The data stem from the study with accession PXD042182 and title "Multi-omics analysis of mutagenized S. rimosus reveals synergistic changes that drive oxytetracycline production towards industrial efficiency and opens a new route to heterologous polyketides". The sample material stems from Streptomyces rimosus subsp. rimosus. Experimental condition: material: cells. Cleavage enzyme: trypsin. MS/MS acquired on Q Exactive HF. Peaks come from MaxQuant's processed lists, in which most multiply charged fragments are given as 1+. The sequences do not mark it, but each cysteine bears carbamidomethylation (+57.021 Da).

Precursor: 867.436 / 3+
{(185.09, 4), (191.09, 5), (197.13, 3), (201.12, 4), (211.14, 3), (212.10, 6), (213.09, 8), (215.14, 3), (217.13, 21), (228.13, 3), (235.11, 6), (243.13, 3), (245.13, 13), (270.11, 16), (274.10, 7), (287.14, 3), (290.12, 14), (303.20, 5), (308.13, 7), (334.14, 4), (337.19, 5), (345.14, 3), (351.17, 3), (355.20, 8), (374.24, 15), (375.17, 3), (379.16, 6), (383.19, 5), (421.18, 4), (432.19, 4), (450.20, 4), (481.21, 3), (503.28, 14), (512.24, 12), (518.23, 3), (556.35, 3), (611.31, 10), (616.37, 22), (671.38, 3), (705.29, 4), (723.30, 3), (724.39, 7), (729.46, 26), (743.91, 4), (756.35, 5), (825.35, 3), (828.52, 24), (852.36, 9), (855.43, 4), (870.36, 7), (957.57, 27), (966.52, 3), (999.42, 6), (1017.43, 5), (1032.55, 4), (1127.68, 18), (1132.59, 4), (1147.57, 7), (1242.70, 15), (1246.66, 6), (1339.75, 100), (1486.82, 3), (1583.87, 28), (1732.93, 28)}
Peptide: GSYAASDAFFPFPDGLEVLLEAGVK
Estimated probability: 0.99
Share of listed intensity explained: 82% | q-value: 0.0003 | Protein: Bifunctional purine biosynthesis protein PurH (purH, A0ABY3Z526) | Protein positions: 468-492 | Taxon: Streptomyces rimosus | Neutral mass: 2599.286 Da
Ion assignments: {"y3+": 303.20, "y4+": 374.24, "y5+": 503.28, "y6+": 616.37, "y7+": 729.46, "y8+": 828.52, "y9+": 957.57, "y11+": 1127.68, "y12+": 1242.70, "y13+": 1339.75, "y14+": 1486.82, "y14++": 743.91, "y15+": 1583.87, "y19++": 1032.55, "b3+": 308.13, "b4+": 379.16, "b5+": 450.20, "b8+": 723.30, "b9+": 870.36, "b10+": 1017.43, "y18-NH3++": 966.52, "b3-H2O+": 290.12, "b5-H2O+": 432.19, "b8-H2O+": 705.29, "b9-H2O+": 852.36, "b10-H2O+": 999.42, "a4+": 351.17, "int. PD-CO": 185.09, "int. PD": 213.09, "int. LE-CO": 215.14, "int. FP-CO": 217.13, "int. AGV": 228.13, "int. YA": 235.11, "int. LE": 243.13, "int. FP": 245.13, "int. PDG": 270.11, "int. ASD": 274.10, "int. DAF": 334.14, "int. AASD": 345.14, "int. PDGL": 383.19, "int. SDAF": 421.18, "int. DAFF": 481.21, "int. PDGLE": 512.24, "int. PDGLEV": 611.31}